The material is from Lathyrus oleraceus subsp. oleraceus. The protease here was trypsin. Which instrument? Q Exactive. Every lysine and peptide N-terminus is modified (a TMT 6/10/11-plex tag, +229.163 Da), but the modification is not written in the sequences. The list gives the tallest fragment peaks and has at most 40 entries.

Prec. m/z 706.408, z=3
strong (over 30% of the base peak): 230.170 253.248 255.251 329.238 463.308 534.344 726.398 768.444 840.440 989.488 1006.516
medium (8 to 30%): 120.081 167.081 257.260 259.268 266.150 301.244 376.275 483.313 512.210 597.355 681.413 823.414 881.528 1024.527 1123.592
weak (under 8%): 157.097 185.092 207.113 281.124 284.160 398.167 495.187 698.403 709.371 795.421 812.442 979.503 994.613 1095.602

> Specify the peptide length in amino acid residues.
It has 16 residues.

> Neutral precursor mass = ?
Neutral mass: 2116.202 Da; formula: (m/z − 1.00728) × 3.

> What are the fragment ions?
* 376.275 = y1
* 463.308 = y2
* 534.344 = y3
* 681.413 = y4
* 768.444 = y5
* 881.528 = y6
* 994.613 = y7
* 329.238 = b1
* 483.313 = b3
* 597.355 = b4
* 726.398 = b5
* 840.440 = b6
* 1024.527 = b8
* 1123.592 = b9
* 709.371 = b5-NH3
* 823.414 = b6-NH3
* 1006.516 = b8-H2O
* 301.244 = a1
* 698.403 = a5
* 812.442 = a6
* 1095.602 = a9
* 157.097 = PS-CO internal
* 167.081 = PS-H2O internal
* 185.092 = PS internal
* 266.150 = PSV-H2O internal
* 284.160 = PSV internal
* 398.167 = PGNE internal
* 512.210 = PGNEN internal
* 120.081 = immonium F
* 230.170 = whole tag

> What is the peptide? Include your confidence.
VPGNENPSVLISFASK, probability 99%

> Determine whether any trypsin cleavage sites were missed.
Count: 0.

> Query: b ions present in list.
b1, b3, b4, b5, b6, b8 and b9.

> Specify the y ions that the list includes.
y1, y2, y3, y4, y5, y6 and y7.

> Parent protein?
Clathrin heavy chain (KIW84_021066, A0A9D4Y8V1, Pisum sativum), residues 215 to 230.